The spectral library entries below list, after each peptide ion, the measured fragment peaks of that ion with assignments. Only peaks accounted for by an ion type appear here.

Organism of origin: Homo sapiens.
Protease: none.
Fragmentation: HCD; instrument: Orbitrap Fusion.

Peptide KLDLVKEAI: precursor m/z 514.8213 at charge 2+
- 84.081[100] <Imm-K-NH3>
- 86.096[40] <Imm-L/I>
- 101.107[7] <a1>
- 102.055[3] <Imm-E>
- 132.102[14] <y1>
- 203.139[8] <y2>
- 224.176[3] <b2-H2O>
- 242.186[4] <b2>
- 328.187[4] <internal DLV>
- 329.183[3] <internal KEA>
- 339.203[3] <b3-H2O>
- 340.187[4] <b3-NH3>
- 342.202[7] <internal LDL>
- 357.213[9] <b3>
- 428.252[3] <internal VKEA>
- 440.761[4] <b8-NH3²⁺>
- 442.303[3] <a4>
- 449.274[6] <b8²⁺>
- 460.277[11] <y4>
- 470.298[4] <b4>
- 506.309[7] <precursor-NH3²⁺>
- 541.373[5] <a5>
- 559.346[7] <y5>
- 569.367[11] <b5>
- 672.428[3] <y6>
- 769.443[8] <y7-H2O>
- 787.457[12] <y7>
- 808.494[4] <b7-H2O>
- 826.505[4] <b7>
- 900.542[9] <y8>
Match confidence: 99%

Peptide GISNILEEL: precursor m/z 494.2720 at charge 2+
- 84.044[17] <Imm-E-H2O>
- 86.096[100] <Imm-L/I>
- 102.055[19] <Imm-E>
- 132.102[67] <y1>
- 143.118[51] <a2>
- 171.113[18] <b2>
- 200.139[5] <internal NI-CO>
- 202.082[25] <internal SN>
- 228.134[5] <internal NI>
- 231.098[3] <internal EE-CO>
- 241.082[7] <internal EE-H2O>
- 243.134[56] <y2-H2O>
- 258.145[4] <b3>
- 259.093[7] <internal EE>
- 261.145[18] <y2>
- 297.156[3] <internal ISN-H2O>
- 315.167[16] <internal ISN>
- 354.176[6] <b4-H2O>
- 355.162[4] <b4-NH3>
- 372.179[16] <y3-H2O>
- 390.188[15] <y3>
- 428.251[4] <internal ISNI>
- 457.277[9] <a5>
- 467.261[5] <b5-H2O>
- 468.246[14] <b5-NH3>
- 485.271[29] <b5>
- 485.760[3] <precursor-NH3²⁺>
- 503.272[24] <y4>
- 570.362[4] <a6>
- 581.331[9] <b6-NH3>
- 598.357[13] <b6>
- 616.357[5] <y5>
- 699.404[3] <a7>
- 709.389[4] <b7-H2O>
- 710.373[7] <b7-NH3>
- 727.399[15] <b7>
- 817.430[6] <y7>
- 838.431[5] <b8-H2O>
- 839.417[9] <b8-NH3>
- 856.441[26] <b8>
Match confidence: 99%